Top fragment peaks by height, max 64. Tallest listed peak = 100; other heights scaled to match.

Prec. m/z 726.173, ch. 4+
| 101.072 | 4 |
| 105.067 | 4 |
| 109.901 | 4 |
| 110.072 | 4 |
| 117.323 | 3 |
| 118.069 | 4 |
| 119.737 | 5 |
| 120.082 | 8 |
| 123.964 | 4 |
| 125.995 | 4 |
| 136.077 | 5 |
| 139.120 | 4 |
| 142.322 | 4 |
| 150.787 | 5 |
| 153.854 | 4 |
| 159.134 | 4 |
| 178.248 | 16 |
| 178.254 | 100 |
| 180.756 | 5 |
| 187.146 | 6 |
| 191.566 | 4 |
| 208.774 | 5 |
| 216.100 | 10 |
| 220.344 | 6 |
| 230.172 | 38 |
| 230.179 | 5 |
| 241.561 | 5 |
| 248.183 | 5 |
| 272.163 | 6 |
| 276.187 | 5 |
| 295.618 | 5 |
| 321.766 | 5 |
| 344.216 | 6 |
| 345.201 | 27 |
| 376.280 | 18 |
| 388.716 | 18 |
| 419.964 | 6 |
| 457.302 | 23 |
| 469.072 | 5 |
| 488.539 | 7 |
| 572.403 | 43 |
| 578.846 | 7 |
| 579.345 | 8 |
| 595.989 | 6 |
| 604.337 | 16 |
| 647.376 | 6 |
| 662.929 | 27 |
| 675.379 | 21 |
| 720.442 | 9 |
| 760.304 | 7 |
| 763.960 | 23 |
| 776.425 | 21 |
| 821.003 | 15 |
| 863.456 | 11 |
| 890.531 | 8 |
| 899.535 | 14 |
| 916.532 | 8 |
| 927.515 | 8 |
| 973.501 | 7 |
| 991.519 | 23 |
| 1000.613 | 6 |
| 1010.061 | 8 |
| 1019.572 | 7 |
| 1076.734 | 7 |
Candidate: [+229.1629]-NLM[+15.9949]ATSQIGTLSDFTFK[+229.1629]PVK[+229.1629]
Estimated probability: 99%
Theoretical neutral mass: 2900.6290 Da
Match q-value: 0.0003
Protein: Putative cell wall binding repeat 2-containing protein (Dhaf_4483, B8FWI6)
Position in protein: 494-513
Order taken from the database: G9-L11, F14-T15, F16-K17, P18-V19
Assignments: imm Q (101.07) | imm F (120.08) | intact tag (230.17) | internal IGT (272.16) | b1 (344.22) | y1 (376.28) | b2 (457.30) | y3 (572.40) | b3 (604.34) | a4 (647.38) | y7^2 (662.93) | b4 (675.38) | y8^2 (720.44) | y9^2 (763.96) | b5 (776.43) | b6 (863.46) | y12-H2O^2 (890.53) | y12^2 (899.54) | b7-CH4SO (927.52) | b7-H2O (973.50) | b7 (991.52) | y5 (1076.73)

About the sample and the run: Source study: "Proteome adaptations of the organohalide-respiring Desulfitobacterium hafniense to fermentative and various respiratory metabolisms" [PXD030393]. Sample source (organism): Desulfitobacterium hafniense DCB-2. Desulfitobacterium hafniense strain DCB-2 was grown in six conditions (pyruvate fermentation and five respiratory combinations of electron donors: pyruvate, lactate, H2; and acceptors: fumarate, the organohalide 3-chloro-4-hydroxyphenylacetate) to identify proteins linked to each energy metabolism. Triplicate cultures (18 samples) were split over two TMT10plex sets with a pooled bridge channel, each set fractionated into 12 OFF-Gel fractions. Sample conditions: strain: DCB-2; material: cells; extract: OFF-Gel peptide fraction; fraction: 05. The digesting enzyme was trypsin. For these measurements the instrument was Orbitrap Fusion Lumos and fragmentation was done by HCD.